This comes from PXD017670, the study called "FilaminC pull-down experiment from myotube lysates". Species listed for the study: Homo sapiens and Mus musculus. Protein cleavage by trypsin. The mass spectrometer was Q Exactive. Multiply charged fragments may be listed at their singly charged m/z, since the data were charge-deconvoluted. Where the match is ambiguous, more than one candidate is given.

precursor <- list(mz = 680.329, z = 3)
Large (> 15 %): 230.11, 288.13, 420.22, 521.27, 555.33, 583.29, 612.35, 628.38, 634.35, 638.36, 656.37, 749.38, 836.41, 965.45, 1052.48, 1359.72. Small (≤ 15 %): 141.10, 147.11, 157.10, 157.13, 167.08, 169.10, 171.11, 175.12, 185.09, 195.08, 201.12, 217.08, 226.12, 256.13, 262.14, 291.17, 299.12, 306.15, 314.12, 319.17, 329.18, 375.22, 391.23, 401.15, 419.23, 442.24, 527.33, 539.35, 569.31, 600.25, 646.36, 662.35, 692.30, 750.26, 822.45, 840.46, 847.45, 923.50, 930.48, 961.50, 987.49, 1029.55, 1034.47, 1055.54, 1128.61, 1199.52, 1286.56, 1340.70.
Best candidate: RDGLLTPSM[Oxidation]SESDLTTSGR [99%]
PTMs: oxidation on M9; Formula: C81H139N25O34S; Intensity explained: 57%; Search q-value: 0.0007; From protein: Tyrosine-protein phosphatase non-receptor type 21 (Ptpn21, Q62136); Precursor neutral mass: 2037.965 Da; Residues the ladder does not order: R1-L4, S17-G18
Fragment ions:
175.12 → y1
319.17 → y3
420.22 → y4
521.27 → y5
634.35 → y6
749.38 → y7
836.41 → y8
965.45 → y9
1052.48 → y10
1199.52 → y11
1286.56 → y12
692.30 → y13++
442.24 → b4
555.33 → b5
656.37 → b6
840.46 → b8
987.49 → b9
1034.47 → y10-H2O
638.36 → b6-H2O
822.45 → b8-H2O
923.50 → b9-CH4SO
527.33 → a5
628.38 → a6
157.10 → internal PS-CO
167.08 → internal PS-H2O
171.11 → internal GL
185.09 → internal PS
217.08 → internal SE